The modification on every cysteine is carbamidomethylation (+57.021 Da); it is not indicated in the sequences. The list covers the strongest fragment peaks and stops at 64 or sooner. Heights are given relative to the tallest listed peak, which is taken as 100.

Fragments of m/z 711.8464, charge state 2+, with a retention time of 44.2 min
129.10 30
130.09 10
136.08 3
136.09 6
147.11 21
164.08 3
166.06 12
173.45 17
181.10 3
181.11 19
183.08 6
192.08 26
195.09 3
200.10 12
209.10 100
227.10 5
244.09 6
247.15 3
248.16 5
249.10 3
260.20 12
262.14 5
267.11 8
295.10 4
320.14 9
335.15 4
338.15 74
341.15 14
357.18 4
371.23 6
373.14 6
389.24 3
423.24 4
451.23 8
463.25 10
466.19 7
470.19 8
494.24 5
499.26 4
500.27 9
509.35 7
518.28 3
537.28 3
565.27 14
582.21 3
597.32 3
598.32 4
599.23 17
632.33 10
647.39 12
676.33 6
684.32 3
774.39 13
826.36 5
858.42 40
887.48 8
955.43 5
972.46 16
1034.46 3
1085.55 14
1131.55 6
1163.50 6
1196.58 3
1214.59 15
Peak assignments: 147.11 y_1 +K; 260.20 y_2 +I; 389.24 y_3 +E; 518.28 y_4 +E; 632.33 y_5 +N; 858.42 y_7 +PE; 972.46 y_8 +N; 1085.55 y_9 +I; 1214.59 y_10 +E; 676.33 y_11++ +H; 209.10 b_2 +AH; 338.15 b_3 +E; 451.23 b_4 +I; 565.27 b_5 +N; 1034.46 b_9; 1163.50 b_10 +E; 129.10 y_1-H2O; 130.09 y_1-NH3; 371.23 y_3-H2O; 500.27 y_4-H2O; 1196.58 y_10-H2O; 320.14 b_3-H2O; 181.11 a_2; 423.24 a_4; 537.28 a_5; 227.10 int(PE); 244.09 int(EN); 249.10 int(HE-H2O); 267.11 int(HE); 341.15 int(NPE); 357.18 int(EIN); 373.14 int(ENE); 470.19 int(PENE); 494.24 int(HEIN); 599.23 int(PENEE)
Candidate: AHEINPENEEIK
Estimated confidence: 0.99
Modifications: none; Calculated monoisotopic mass: 1421.6787 Da; Precursor mass error: -0.3 ppm; Bond coverage: 10 of 11; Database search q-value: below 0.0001; From protein: Tetratricopeptide repeat protein (HMPREF0397_0477, D5RB92); Protein positions: 95-106; Measured neutral mass: 1421.678 Da

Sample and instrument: Source organism: Fusobacterium nucleatum subsp. nucleatum ATCC 23726. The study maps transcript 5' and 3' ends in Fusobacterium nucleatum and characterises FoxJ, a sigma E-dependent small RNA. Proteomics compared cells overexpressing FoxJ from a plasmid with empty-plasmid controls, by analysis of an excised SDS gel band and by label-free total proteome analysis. Sample details: strain: ATCC 23726; material: cells; genome: NZ_CP028109.1. Digestion: trypsin. Tandem mass spectra were obtained on Orbitrap Fusion by means of HCD fragmentation.